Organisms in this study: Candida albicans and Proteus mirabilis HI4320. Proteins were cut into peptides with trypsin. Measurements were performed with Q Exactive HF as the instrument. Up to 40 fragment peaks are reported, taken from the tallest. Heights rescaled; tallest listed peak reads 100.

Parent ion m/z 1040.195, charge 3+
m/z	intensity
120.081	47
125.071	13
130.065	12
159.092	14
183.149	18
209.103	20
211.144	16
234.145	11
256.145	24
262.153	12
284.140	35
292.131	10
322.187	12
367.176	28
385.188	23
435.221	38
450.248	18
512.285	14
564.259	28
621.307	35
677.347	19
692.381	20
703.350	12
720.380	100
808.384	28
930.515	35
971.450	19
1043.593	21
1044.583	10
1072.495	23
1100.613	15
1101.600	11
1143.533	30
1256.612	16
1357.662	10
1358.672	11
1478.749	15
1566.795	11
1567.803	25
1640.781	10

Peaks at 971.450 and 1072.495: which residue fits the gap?
Gap of 101.045 observed, consistent with residue mass 101.048 for threonine (T).

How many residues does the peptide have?
It has 30 residues.

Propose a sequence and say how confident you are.
HALQGNVPLIGFSGSPWTLATYMIEGGSSK, probability 99%

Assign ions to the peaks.
234.145 → y_2
435.221 → y_5
564.259 → y_6
677.347 → y_7
808.384 → y_8
971.450 → y_9
1072.495 → y_10
1143.533 → y_11
1256.612 → y_12
1357.662 → y_13
1640.781 → y_15
209.103 → b_2
322.187 → b_3
450.248 → b_4
621.307 → b_6
720.380 → b_7
930.515 → b_9
1043.593 → b_10
1100.613 → b_11
1478.749 → b_15
703.350 → b_7-NH3
692.381 → a_7
183.149 → internal PL-CO
211.144 → internal PL
256.145 → internal PW-CO
284.140 → internal PW
292.131 → internal GFS
367.176 → internal PWT-H2O
385.188 → internal PWT
120.081 → F immonium
159.092 → W immonium
1358.672 → y_13 isotope

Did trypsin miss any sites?
No missed cleavages.

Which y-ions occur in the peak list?
y2, y5, y6, y7, y8, y9, y10, y11, y12, y13 and y15.